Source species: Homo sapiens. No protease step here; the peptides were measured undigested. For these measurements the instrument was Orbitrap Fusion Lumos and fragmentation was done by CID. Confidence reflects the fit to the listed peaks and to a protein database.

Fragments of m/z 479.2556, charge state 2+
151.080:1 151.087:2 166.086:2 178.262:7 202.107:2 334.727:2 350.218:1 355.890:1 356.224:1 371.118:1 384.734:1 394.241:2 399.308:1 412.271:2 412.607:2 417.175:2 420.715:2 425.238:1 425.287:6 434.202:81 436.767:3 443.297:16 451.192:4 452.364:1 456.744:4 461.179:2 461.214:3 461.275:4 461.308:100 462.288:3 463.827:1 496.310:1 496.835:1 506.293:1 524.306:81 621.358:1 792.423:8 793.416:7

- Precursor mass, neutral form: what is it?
  956.497 Da, which is the difference m/z − 1.00728 multiplied by 2.

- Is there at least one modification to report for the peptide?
  No modification to report.

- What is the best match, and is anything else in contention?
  {"VPDLVPGNF": 0.98}

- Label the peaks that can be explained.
  m/z 434.202: y4
m/z 524.306: b5
m/z 792.423: b8
m/z 417.175: y4-NH3
m/z 166.086: y1
m/z 496.310: a5
m/z 506.293: b5-H2O
m/z 425.238: b4
m/z 621.358: b6

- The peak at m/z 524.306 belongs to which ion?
  The peak at m/z 524.306 belongs to b5, i.e. the first 5 residues (VPDLV), charge 1+.

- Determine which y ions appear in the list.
  y1 and y4.

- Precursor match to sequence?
  Expected m/z 479.2556; deviation -0.1 ppm.